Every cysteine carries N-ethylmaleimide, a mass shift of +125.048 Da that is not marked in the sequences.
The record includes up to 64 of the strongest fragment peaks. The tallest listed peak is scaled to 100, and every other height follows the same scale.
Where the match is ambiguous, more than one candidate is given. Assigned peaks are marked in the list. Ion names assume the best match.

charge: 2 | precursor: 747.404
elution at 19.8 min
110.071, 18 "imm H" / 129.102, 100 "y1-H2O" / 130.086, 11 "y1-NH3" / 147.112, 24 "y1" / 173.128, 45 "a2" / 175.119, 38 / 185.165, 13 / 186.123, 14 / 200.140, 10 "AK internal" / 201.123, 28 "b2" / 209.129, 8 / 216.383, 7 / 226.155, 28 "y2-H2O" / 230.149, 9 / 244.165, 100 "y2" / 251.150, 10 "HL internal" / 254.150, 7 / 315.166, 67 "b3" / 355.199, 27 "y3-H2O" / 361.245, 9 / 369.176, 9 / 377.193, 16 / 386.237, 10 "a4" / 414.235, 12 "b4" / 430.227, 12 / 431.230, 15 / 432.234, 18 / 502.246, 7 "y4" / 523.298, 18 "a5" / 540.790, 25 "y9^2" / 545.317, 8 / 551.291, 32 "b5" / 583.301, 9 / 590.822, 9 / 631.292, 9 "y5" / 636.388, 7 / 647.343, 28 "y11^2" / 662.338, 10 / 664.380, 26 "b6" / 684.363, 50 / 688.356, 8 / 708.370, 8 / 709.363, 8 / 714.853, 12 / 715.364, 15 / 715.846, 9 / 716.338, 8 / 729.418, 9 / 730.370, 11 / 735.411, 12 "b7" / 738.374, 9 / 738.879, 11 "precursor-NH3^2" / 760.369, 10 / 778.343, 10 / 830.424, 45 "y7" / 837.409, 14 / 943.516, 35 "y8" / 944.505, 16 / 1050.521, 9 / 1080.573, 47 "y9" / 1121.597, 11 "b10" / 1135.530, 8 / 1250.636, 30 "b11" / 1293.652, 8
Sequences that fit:
  SINVHLAKEEEPK | confident
PTMs: none; Molecular formula: C65H108N18O22; Intensity explained: 65%; Cleavages seen: 11 of 12; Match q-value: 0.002; Neutral mass: 1492.793 Da; Cleavage: one end was not made by the enzyme

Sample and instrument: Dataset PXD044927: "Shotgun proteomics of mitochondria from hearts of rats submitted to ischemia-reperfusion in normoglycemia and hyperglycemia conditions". The sample under study is from Rattus norvegicus. Experimental condition: material: cardiac mitochondria; treatment: ex vivo ischemia-reperfusion; medium: hyperglycemic Krebs-Henseleit buffer. The proteins had been digested by trypsin. Measurements were performed with Q Exactive HF as the instrument.